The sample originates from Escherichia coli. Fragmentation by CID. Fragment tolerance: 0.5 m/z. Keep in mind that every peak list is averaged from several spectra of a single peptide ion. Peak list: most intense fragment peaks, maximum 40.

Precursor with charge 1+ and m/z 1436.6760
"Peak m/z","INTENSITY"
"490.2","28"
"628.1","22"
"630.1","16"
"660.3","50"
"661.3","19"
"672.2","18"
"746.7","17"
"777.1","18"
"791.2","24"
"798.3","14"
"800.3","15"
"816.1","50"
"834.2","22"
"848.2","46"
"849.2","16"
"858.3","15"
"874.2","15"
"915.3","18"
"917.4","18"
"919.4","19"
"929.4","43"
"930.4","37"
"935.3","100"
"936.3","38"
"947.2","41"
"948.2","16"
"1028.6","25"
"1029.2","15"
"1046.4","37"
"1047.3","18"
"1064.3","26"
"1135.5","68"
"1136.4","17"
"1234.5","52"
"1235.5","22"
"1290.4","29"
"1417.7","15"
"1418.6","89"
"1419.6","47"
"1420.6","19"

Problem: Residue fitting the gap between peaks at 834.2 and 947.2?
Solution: Delta = 113.0; match: leucine or isoleucine (L/I) (residue mass 113.1).

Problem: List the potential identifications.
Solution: MAVAESGMGIVEDK, probability 0.99

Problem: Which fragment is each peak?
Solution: y4 (490.2) | y6 (660.3) | y7 (791.2) | y8 (848.2) | y9 (935.3) | y10 (1064.3) | y11 (1135.5) | y12 (1234.5) | b8 (777.1) | b9 (834.2) | b10 (947.2) | b11 (1046.4) | b13 (1290.4) | y9-H2O (917.4) | b7-H2O (628.1) | b9-H2O (816.1) | b10-H2O (929.4) | a10 (919.4) | p-H2O (1418.6) | y6 iso1 (661.3) | y8 iso1 (849.2) | y9 iso1 (936.3) | b10 iso1 (948.2) | b11 iso1 (1047.3) | y11 iso1 (1136.4) | y12 iso1 (1235.5)

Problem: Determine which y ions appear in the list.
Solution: y4, y6, y7, y8, y9, y10, y11 and y12.

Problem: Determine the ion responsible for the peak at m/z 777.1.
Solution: m/z 777.1 is due to b8, that is, the first 8 residues (MAVAESGM), charge 1+.

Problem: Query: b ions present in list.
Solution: b8, b9, b10, b11 and b13.